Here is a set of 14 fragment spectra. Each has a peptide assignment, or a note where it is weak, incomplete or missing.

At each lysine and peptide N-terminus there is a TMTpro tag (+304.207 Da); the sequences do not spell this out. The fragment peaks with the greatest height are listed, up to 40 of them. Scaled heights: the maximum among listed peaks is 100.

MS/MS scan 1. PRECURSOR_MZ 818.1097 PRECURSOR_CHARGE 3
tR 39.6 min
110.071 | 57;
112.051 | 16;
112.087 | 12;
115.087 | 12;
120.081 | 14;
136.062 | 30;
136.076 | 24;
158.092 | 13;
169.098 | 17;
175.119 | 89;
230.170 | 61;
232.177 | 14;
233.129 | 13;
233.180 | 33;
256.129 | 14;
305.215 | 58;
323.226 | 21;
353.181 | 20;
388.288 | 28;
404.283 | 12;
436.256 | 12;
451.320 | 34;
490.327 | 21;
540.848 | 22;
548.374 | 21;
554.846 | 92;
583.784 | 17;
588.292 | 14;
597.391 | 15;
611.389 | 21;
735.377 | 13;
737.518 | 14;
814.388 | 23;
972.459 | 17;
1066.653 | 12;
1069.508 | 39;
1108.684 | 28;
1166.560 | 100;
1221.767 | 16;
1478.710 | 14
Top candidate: KLEEIPPASPEM[Oxidation]AQMR with an M+1 precursor - 50%; KLEEIPPASPEMAQM[Oxidation]R with an M+1 precursor - 10%
Fragment ions for the first candidate:
| m/z | ion |
|---|---|
| 175.119 | y1 |
| 737.518 | b1 |
| 490.327 | b3^2 |
| 1108.684 | b4 |
| 554.846 | b4^2 |
| 1221.767 | b5 |
| 611.389 | b5^2 |
| 158.092 | y1-NH3 |
| 588.292 | y5-CH4SO |
| 814.388 | y7-CH4SO |
| 972.459 | y9-CH4SO |
| 1069.508 | y10-CH4SO |
| 1166.560 | y11-CH4SO |
| 256.129 | internal-PAS |
| 353.181 | internal-PPAS |
| 112.087 | immonium R-NH3 |
| 305.215 | intact tag |

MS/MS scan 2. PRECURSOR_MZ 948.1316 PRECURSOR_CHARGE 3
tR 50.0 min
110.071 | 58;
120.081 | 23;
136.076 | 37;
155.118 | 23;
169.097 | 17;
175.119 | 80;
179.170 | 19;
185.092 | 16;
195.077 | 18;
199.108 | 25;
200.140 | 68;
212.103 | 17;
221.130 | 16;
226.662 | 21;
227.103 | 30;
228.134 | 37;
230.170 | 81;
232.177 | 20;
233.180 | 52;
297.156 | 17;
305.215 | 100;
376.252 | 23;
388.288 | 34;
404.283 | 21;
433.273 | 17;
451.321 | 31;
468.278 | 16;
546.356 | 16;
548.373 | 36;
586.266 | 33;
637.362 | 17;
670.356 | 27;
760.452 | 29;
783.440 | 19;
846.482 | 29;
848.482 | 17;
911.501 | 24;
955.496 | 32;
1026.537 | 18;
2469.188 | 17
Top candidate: SMFLQM[Oxidation]GTTAGPSGEAGGGAGLAEAPR with an M+1 precursor - 60%
Fragment ions:
| m/z | ion |
|---|---|
| 175.119 | y1 |
| 955.496 | y11 |
| 1026.537 | y12 |
| 670.356 | b3 |
| 783.440 | b4 |
| 911.501 | b5 |
| 120.081 | immonium F |
| 305.215 | intact tag |

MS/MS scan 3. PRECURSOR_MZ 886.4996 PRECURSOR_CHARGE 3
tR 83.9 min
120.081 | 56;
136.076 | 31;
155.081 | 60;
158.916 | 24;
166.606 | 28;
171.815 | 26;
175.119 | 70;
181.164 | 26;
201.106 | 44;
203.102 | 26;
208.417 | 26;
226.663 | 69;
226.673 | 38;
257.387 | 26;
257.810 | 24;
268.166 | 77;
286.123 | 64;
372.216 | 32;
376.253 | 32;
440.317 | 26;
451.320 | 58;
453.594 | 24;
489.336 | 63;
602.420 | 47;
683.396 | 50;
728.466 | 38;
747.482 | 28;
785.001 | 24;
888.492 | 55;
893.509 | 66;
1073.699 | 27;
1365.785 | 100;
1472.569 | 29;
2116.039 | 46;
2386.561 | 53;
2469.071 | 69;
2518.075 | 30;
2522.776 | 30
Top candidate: ALLGSM[Oxidation]PGLMPPGLLAAAVSGLGSR with an M+1 precursor - 90%
Fragment ions:
| m/z | ion |
|---|---|
| 175.119 | y1 |
| 888.492 | y10 |
| 1365.785 | y15 |
| 683.396 | y15^2 |
| 376.253 | b1 |
| 489.336 | b2 |
| 602.420 | b3 |
| 893.509 | b6 |
| 728.466 | b5-H2O |
| 268.166 | internal-PGL |

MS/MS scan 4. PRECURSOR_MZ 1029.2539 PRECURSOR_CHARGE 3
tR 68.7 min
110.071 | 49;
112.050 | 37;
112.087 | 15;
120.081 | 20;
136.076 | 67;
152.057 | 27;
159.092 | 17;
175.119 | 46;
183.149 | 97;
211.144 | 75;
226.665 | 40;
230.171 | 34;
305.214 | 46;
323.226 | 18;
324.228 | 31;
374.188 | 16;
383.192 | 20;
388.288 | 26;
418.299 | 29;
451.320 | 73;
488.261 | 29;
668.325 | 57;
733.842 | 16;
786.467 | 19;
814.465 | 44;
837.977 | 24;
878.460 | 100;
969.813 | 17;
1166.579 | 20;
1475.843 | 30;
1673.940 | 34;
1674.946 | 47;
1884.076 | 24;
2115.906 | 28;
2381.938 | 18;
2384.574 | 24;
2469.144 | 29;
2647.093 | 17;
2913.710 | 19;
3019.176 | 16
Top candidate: M[Oxidation]ESPIPILPLPTPDAETEKLIR with an M+1 precursor - 90%
Fragment ions:
| m/z | ion |
|---|---|
| 175.119 | y1 |
| 1475.843 | y10 |
| 1673.940 | y12 |
| 1884.076 | y14 |
| 668.325 | b3 |
| 878.460 | b5 |
| 814.465 | b5-CH4SO |
| 324.228 | internal-IPI |
| 112.087 | immonium R-NH3 |
| 305.214 | intact tag |
| 1674.946 | y12+i |

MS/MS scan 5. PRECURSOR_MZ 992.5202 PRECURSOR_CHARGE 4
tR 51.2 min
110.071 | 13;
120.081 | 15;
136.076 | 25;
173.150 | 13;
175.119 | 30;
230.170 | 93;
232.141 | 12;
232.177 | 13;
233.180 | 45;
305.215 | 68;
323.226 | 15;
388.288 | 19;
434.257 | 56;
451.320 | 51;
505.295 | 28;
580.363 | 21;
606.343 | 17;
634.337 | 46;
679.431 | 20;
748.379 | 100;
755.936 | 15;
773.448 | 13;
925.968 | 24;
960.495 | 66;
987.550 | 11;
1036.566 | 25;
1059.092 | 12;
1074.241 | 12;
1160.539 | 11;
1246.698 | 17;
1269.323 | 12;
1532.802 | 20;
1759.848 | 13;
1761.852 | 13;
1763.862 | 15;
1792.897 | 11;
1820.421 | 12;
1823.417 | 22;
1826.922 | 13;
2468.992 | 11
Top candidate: EAENPEGEEKEAATLEVERPLPMEVEK with an M+1 precursor - 35%
Fragment ions:
| m/z | ion |
|---|---|
| 451.320 | y1 |
| 580.363 | y2 |
| 679.431 | y3 |
| 1036.566 | y6 |
| 1246.698 | y8 |
| 987.550 | y14^2 |
| 434.257 | b1 |
| 505.295 | b2 |
| 634.337 | b3 |
| 748.379 | b4 |
| 1160.539 | b8 |
| 925.968 | b11^2 |
| 606.343 | a3 |
| 305.215 | intact tag |

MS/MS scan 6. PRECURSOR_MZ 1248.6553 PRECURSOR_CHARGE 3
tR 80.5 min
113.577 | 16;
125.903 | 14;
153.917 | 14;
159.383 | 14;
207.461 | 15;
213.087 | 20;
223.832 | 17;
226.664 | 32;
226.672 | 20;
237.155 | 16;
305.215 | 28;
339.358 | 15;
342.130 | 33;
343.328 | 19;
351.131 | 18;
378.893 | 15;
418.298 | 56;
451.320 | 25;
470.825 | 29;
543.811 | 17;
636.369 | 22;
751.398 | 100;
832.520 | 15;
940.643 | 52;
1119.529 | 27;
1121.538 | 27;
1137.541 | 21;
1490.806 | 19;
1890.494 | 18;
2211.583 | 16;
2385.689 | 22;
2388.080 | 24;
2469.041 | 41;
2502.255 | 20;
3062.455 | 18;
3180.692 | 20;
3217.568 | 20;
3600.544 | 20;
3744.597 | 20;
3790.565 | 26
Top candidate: LMSDPDSSIIDFYPEDFAIDLN[Deamidated]GKK - 90%
Fragment ions:
| m/z | ion |
|---|---|
| 451.320 | y1 |
| 940.643 | y3 |
| 470.825 | y3^2 |
| 418.298 | b1 |
| 636.369 | b3 |
| 751.398 | b4 |
| 1137.541 | b8 |
| 1119.529 | b8-H2O |
| 342.130 | internal-PED |
| 305.215 | intact tag |

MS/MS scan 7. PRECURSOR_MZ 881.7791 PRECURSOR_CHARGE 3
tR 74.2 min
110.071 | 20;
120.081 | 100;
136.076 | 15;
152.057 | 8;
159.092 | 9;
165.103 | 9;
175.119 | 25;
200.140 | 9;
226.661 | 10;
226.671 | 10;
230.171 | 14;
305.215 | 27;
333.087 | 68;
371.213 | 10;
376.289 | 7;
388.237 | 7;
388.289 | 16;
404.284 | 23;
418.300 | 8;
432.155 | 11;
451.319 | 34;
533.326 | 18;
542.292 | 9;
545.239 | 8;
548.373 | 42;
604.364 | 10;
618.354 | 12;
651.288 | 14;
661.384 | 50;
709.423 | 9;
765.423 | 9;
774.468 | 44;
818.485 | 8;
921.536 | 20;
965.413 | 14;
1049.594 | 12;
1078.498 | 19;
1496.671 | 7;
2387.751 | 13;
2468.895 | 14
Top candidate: VEQLFQVMN[Deamidated]GILAQDSACSQR with an M+1 precursor - 85%; VEQLFQVMNGILAQDSACSQR with an M+2 precursor - 5%
Fragment ions for the first candidate:
| m/z | ion |
|---|---|
| 175.119 | y1 |
| 651.288 | y6 |
| 965.413 | y9 |
| 1078.498 | y10 |
| 404.284 | b1 |
| 533.326 | b2 |
| 661.384 | b3 |
| 774.468 | b4 |
| 921.536 | b5 |
| 1049.594 | b6 |
| 376.289 | a1 |
| 120.081 | immonium F |
| 305.215 | intact tag |

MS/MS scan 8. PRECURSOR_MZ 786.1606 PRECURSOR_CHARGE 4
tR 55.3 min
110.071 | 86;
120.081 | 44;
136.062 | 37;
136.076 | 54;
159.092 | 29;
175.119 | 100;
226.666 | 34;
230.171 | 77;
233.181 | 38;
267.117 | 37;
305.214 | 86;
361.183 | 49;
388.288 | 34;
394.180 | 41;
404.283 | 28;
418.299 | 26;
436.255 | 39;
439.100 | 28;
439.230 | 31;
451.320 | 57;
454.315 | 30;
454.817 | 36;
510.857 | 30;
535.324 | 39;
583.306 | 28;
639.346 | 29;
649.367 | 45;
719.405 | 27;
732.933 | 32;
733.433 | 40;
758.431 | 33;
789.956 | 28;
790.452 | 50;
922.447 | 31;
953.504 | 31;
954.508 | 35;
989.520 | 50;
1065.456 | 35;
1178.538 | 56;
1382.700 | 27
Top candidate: GKLIEAEDNMNCQMSNITVTYR with an M+3 precursor - 80%; GKLIEAEDNMN[Deamidated]CQMSNITVTYR with an M+2 precursor - 5%
Fragment ions for the first candidate:
| m/z | ion |
|---|---|
| 175.119 | y1 |
| 439.230 | y3 |
| 639.346 | y5 |
| 953.504 | y8 |
| 454.315 | b3^2 |
| 510.857 | b4^2 |
| 732.933 | b8^2 |
| 789.956 | b9^2 |
| 136.076 | immonium Y |
| 305.214 | intact tag |
| 454.817 | b3^2+i |
| 733.433 | b8^2+i |
| 790.452 | b9^2+i |
| 954.508 | y8+i |

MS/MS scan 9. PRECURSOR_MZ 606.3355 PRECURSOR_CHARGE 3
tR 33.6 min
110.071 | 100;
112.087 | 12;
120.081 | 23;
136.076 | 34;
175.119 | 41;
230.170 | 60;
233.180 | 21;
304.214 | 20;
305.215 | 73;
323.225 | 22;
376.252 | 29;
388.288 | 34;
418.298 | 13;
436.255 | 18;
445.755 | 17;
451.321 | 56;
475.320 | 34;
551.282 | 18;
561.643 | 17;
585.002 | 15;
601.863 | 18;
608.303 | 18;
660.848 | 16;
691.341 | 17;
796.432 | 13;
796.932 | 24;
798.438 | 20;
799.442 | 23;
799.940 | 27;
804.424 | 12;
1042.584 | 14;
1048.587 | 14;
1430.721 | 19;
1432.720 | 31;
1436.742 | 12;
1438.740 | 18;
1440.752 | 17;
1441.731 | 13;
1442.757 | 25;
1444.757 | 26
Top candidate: MN[Deamidated]GM[Oxidation]LLNDRK - 45%
Fragment ions:
| m/z | ion |
|---|---|
| 451.321 | y1 |
| 304.214 | y2^2 |
| 436.255 | b1 |
| 551.282 | b2 |
| 608.303 | b3 |
| 691.341 | b4-CH4SO |
| 804.424 | b5-CH4SO |
| 585.002 | precursor-CH4SO^3 |
| 112.087 | immonium R-NH3 |
| 305.215 | intact tag |

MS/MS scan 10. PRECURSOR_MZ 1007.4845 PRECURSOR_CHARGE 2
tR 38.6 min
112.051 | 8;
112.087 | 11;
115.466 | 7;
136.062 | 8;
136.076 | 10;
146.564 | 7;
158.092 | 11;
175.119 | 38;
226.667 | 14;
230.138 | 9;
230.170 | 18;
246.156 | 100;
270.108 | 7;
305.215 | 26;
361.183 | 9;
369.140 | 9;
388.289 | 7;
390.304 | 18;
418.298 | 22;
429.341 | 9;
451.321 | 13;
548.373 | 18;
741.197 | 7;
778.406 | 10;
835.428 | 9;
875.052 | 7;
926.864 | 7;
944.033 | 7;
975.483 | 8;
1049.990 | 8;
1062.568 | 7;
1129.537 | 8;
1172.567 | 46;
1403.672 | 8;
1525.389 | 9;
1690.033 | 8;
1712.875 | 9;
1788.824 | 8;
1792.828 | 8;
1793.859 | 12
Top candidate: INMN[Deamidated]GINNSSGM[Oxidation]VDAR - 75%; IN[Deamidated]MNGINNSSGM[Oxidation]VDAR - 10%
Fragment ions for the first candidate:
| m/z | ion |
|---|---|
| 175.119 | y1 |
| 246.156 | y2 |
| 361.183 | y3 |
| 418.298 | b1 |
| 778.406 | b4 |
| 835.428 | b5 |
| 158.092 | y1-NH3 |
| 1172.567 | y12-CH4SO |
| 390.304 | a1 |
| 975.483 | precursor-CH4SO^2 |
| 112.087 | immonium R-NH3 |
| 305.215 | intact tag |

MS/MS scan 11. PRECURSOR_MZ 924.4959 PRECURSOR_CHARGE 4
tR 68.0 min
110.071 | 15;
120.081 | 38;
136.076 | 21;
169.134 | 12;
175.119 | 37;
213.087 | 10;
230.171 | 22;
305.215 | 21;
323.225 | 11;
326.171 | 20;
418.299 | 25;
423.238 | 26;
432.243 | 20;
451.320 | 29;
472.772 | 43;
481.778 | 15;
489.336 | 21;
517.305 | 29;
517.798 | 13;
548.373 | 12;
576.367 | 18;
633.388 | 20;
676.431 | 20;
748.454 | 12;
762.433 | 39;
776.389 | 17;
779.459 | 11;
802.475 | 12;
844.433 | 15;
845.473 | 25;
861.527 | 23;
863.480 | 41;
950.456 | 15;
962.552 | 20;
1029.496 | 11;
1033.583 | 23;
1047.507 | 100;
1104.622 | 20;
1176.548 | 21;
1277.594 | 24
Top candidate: LASGEITQDDFLVVVHQIRQLFQYQEGVR with an M+2 precursor - 45%; LASGETIQDDFLVVVHQIRQLFQYQEGVR with an M+2 precursor - 25%
Fragment ions for the first candidate:
| m/z | ion |
|---|---|
| 175.119 | y1 |
| 418.299 | b1 |
| 489.336 | b2 |
| 576.367 | b3 |
| 633.388 | b4 |
| 762.433 | b5 |
| 1104.622 | b8 |
| 548.373 | a3 |
| 110.071 | immonium H |
| 120.081 | immonium F |
| 136.076 | immonium Y |
| 305.215 | intact tag |

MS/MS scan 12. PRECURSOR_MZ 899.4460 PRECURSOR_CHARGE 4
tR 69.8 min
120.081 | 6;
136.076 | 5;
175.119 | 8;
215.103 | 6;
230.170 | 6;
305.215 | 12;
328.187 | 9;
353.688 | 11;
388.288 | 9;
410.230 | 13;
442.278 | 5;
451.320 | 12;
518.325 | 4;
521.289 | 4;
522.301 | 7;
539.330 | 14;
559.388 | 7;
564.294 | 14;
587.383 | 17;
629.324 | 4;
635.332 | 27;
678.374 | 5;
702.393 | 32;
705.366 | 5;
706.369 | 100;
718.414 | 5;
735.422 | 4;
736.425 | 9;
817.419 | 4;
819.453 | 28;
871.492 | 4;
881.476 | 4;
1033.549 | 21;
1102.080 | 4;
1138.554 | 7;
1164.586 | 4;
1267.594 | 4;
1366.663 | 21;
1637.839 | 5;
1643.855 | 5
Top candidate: DSQGLLDSSLM[Oxidation]ASGTASRSEDEESLAGQK with an M+1 precursor - 55%
Fragment ions:
| m/z | ion |
|---|---|
| 451.320 | y1 |
| 705.366 | y10^2 |
| 635.332 | b3 |
| 1033.549 | b7 |
| 305.215 | intact tag |

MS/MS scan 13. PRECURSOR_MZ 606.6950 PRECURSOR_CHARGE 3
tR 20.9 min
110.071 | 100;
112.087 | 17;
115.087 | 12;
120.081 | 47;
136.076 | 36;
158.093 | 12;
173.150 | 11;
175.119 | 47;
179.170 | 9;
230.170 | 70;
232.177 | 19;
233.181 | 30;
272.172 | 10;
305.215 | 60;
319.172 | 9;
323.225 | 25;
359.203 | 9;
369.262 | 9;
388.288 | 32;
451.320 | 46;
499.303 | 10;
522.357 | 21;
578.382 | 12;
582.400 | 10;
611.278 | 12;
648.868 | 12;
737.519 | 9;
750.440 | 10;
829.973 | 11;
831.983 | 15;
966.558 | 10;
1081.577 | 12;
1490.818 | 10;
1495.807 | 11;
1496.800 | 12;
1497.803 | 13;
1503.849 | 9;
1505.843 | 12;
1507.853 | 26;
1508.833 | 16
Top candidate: KMQ[Deamidated]ANNAK - 95%
Fragment ions:
| m/z | ion |
|---|---|
| 451.320 | y1 |
| 522.357 | y2 |
| 750.440 | y4 |
| 737.519 | b1 |
| 369.262 | b1^2 |
| 499.303 | b3^2 |
| 648.868 | b6^2 |
| 305.215 | intact tag |

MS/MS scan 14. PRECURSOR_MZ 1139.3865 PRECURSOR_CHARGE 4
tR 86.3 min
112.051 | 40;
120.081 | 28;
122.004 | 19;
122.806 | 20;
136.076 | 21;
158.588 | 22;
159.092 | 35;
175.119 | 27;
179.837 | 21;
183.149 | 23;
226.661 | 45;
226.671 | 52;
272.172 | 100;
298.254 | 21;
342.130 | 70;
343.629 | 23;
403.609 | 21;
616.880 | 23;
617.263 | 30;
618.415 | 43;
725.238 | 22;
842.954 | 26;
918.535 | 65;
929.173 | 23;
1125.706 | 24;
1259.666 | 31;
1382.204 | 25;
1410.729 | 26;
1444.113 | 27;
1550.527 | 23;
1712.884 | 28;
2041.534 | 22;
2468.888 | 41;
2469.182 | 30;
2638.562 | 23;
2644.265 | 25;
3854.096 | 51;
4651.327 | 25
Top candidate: TVLWNPEDLIPLPIPKQDAVPPVPAALQSM[Oxidation]PTLDPR with an M+1 precursor - 55%
Fragment ions:
| m/z | ion |
|---|---|
| 175.119 | y1 |
| 272.172 | y2 |
| 618.415 | b3 |
| 918.535 | b5 |
| 1259.666 | b8 |
| 342.130 | internal-PED |
| 159.092 | immonium W |

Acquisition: Species of origin: Homo sapiens. Conditions of this sample: strain: LNCaP; material: nuclear lysate. Digestion of the proteins employed trypsin. These are HCD spectra acquired on Orbitrap Exploris 480.